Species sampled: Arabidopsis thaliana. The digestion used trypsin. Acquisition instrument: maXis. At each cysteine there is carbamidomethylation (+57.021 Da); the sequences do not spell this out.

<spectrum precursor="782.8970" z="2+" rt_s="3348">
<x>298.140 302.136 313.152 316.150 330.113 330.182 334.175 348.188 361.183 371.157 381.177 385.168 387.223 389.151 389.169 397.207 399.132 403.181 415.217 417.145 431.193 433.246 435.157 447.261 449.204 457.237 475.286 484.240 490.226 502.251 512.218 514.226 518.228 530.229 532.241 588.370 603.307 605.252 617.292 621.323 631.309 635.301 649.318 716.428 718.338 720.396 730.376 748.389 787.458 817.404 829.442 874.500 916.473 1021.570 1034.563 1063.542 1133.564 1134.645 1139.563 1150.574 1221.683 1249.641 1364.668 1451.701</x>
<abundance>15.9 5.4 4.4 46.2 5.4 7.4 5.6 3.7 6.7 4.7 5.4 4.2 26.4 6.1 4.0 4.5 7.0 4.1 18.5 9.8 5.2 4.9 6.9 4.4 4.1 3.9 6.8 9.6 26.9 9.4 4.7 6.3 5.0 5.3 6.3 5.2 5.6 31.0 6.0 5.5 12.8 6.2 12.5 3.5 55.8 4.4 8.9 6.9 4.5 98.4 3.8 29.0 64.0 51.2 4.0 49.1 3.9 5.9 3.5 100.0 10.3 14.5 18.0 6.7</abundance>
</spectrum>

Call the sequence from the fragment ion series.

The precursor is at m/z 782.8970, its charge is 2+, and its neutral mass is 1563.779 Da.

The y series is read from the C-terminus and starts from water plus a proton (19.018):
y 361.183: +342.165 = possibly R + W
y 490.226: +129.043 = E
y 605.252: +115.026 = D
y 718.338: +113.086 = L/I
y 817.404: +99.066 = V
y 916.473: +99.069 = V
y 1063.542: +147.069 = F
y 1150.574: +87.032 = S
y 1249.641: +99.067 = V
y 1364.668: +115.027 = D
y 1451.701: +87.033 = S
What remains between the final y ion and the whole peptide (MH+)? 113.09 = L/I

Reading the b ions from the N-terminus, with a proton (1.007) as the start:
b 316.150: +315.143 = a gap, left open
b 415.217: +99.067 = V
b 502.251: +87.034 = S
b 649.318: +147.067 = F
b 748.389: +99.071 = V

From these steps alone: LSDVSFVVLDE[342.165 Da]. L is written for L/I.

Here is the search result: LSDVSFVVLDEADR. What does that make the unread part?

342.165 Da is ADR, whose residues add up to 342.165.
The whole peptide comes to 1563.778 Da, against 1563.779 measured.

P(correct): 99%
What each peak is: 298.140 [b3-H2O], 302.136 [internal SDV], 316.150 [b3], 334.175 [internal VSF], 361.183 [y3], 387.223 [a4], 389.169 [internal SDVS], 397.207 [b4-H2O], 415.217 [b4], 433.246 [internal VSFV], 449.204 [internal DVSF], 484.240 [b5-H2O], 490.226 [y4], 502.251 [b5], 605.252 [y5], 621.323 [a6], 631.309 [b6-H2O], 649.318 [b6], 718.338 [y6], 720.396 [a7], 730.376 [b7-H2O], 748.389 [b7], 817.404 [y7], 829.442 [b8-H2O], 916.473 [y8], 1063.542 [y9], 1150.574 [y10], 1249.641 [y11], 1364.668 [y12], 1451.701 [y13]